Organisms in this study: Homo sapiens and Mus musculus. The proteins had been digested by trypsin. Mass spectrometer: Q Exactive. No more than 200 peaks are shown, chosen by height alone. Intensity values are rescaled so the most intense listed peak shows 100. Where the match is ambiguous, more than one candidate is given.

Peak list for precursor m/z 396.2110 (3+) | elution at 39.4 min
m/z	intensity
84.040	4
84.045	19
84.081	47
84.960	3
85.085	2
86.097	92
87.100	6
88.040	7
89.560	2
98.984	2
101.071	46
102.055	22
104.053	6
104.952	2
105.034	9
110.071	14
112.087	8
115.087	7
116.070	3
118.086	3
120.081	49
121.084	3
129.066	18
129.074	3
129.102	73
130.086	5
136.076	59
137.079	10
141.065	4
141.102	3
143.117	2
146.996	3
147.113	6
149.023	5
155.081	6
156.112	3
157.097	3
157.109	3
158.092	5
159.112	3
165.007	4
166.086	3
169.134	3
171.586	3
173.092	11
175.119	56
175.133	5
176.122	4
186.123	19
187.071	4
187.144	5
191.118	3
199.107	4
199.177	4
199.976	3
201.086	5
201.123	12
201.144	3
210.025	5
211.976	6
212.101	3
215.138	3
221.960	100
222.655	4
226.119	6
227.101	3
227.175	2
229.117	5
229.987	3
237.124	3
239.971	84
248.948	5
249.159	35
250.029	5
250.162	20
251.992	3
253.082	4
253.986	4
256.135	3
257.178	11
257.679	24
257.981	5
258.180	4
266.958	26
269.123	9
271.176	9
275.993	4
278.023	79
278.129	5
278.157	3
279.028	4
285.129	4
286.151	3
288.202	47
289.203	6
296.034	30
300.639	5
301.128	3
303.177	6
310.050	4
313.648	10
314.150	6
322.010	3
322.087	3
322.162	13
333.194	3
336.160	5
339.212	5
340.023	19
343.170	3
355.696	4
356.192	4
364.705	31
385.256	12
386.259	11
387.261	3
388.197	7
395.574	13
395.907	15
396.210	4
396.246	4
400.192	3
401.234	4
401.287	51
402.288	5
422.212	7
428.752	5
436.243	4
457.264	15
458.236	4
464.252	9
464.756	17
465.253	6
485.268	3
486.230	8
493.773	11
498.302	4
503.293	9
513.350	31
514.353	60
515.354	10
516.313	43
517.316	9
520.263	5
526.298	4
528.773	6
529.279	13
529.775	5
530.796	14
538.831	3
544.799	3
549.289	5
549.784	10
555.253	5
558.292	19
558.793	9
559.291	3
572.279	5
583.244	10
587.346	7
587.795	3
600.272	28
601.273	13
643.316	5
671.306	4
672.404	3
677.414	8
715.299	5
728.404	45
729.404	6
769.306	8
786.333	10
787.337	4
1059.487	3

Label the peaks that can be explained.
84.045 immonium E-H2O, 86.097 immonium L/I, 87.100 immonium L/I isotope, 88.040 immonium D, 102.055 immonium E, 112.087 immonium R-NH3, 157.109 y(1)-H2O, 158.092 y(1)-NH3, 173.092 a(2), 175.119 y(1), 176.122 y(1) isotope, 201.086 b(2), 201.144 y(3)++, 271.176 y(2)-NH3, 288.202 y(2), 289.203 y(2) isotope, 300.639 b(5)++, 336.160 b(6)++, 396.210 prec+++, 400.192 int REN, 401.287 y(3), 402.288 y(3) isotope, 458.236 a(4), 486.230 b(4), 493.773 y(8)++, 498.302 y(4)-H2O, 516.313 y(4), 517.316 y(4) isotope, 549.289 y(9)-H2O++, 549.784 y(9)-NH3++, 558.292 y(9)++, 558.793 y(9)++ isotope, 559.291 y(9)++ 2nd isotope, 572.279 a(5), 583.244 b(5)-NH3, 587.346 y(5), 600.272 b(5), 601.273 b(5) isotope, 643.316 a(6), 671.306 b(6), 769.306 b(7)-NH3, 786.333 b(7), 787.337 b(7) isotope

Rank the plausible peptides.
AERENADIIR, 99%